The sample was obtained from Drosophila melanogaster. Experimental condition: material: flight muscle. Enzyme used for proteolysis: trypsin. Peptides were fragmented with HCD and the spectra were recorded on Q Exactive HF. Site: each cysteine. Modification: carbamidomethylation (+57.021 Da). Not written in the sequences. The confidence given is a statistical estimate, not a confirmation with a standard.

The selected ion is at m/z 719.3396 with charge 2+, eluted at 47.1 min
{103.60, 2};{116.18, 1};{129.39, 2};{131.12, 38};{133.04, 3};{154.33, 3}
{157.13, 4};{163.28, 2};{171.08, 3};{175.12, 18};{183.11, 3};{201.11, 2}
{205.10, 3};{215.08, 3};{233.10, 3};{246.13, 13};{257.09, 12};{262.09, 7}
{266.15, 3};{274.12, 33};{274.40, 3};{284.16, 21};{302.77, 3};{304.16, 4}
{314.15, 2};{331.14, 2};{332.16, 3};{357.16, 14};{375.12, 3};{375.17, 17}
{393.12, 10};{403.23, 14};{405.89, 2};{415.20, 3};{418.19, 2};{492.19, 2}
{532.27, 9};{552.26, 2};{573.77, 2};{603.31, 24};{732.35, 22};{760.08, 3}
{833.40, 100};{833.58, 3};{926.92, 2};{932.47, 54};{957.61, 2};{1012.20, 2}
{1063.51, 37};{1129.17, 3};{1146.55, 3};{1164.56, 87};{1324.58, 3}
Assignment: LCTMVTEAEVER
Certainty: 0.99
Modified residues: only the fixed ones
Chemical formula: C58H100N16O22S2
Monoisotopic mass: 1436.6640 Da
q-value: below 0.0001
Neutral mass: 1436.665 Da
Interpreted peaks: 133.04 immonium C(cam), 175.12 y1, 205.10 int TM-CO, 215.08 int TM-H2O, 233.10 int TM, 246.13 a2, 262.09 int CT, 274.12 b2, 304.16 y2, 314.15 int TMV-H2O, 332.16 int TMV, 357.16 b3-H2O, 375.17 b3, 393.12 int CTM, 403.23 y3, 492.19 int CTMV, 532.27 y4, 573.77 y10-H2O(2+), 603.31 y5, 732.35 y6, 833.40 y7, 932.47 y8, 1063.51 y9, 1146.55 y10-H2O, 1164.56 y10, 1324.58 y11